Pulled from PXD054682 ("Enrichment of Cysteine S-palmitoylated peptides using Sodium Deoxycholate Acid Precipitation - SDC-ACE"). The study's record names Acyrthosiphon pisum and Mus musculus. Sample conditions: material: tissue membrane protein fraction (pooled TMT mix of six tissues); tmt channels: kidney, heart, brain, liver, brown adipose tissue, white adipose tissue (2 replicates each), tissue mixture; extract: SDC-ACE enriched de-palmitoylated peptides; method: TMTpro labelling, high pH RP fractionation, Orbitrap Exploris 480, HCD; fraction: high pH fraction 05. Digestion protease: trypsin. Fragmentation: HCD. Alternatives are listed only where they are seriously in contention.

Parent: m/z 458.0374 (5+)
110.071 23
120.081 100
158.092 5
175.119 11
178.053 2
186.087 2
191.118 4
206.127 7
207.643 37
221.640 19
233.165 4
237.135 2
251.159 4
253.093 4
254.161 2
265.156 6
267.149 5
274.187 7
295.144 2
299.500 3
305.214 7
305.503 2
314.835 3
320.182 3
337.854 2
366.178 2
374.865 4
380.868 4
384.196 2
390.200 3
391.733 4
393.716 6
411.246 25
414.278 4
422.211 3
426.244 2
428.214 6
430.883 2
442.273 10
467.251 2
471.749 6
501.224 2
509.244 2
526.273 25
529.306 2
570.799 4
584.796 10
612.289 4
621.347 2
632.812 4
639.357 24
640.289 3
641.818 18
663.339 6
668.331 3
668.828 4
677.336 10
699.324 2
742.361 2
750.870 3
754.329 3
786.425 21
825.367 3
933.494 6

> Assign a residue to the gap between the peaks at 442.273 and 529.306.
That is a gap of 87.033, so it matches serine (S) (residue mass 87.032).

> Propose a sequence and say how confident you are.
[TMTpro]-HSPRC[Carbamidomethyl]PENAFFLDHVR (confident, 99%)

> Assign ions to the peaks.
H immonium 110.071; F immonium 120.081; y1-NH3 158.092; y1 175.119; int(NA) 186.087; y3^2+ 206.127; b1^2+ 221.640; int(HV) 237.135; int(DH) 253.093; int(PR) 254.161; b2^2+ 265.156; int(FF-CO) 267.149; y2 274.187; int(FF) 295.144; tag ion 305.214; b5^3+ 314.835; y5^2+ 320.182; int(LDH) 366.178; b7^3+ 390.200; b4^2+ 391.733; y6^2+ 393.716; y3 411.246; a1 414.278; b8^3+ 428.214; b1 442.273; y7^2+ 467.251; b5^2+ 471.749; int(SPRC[Carbamidomethyl]) 501.224; y4-NH3 509.244; y4 526.273; b2 529.306; b7^2+ 584.796; y5-H2O 621.347; b8-H2O^2+ 632.812; y5 639.357; int(PRC[Carbamidomethyl]PE) 640.289; b8^2+ 641.818; b9-H2O^2+ 668.331; b9-NH3^2+ 668.828; b9^2+ 677.336; b10-NH3^2+ 742.361; b10^2+ 750.870; int(PRC[Carbamidomethyl]PEN) 754.329; y6 786.425; y7 933.494

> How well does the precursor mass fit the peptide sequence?
Calculated m/z 458.0362 implies an error of +2.5 ppm.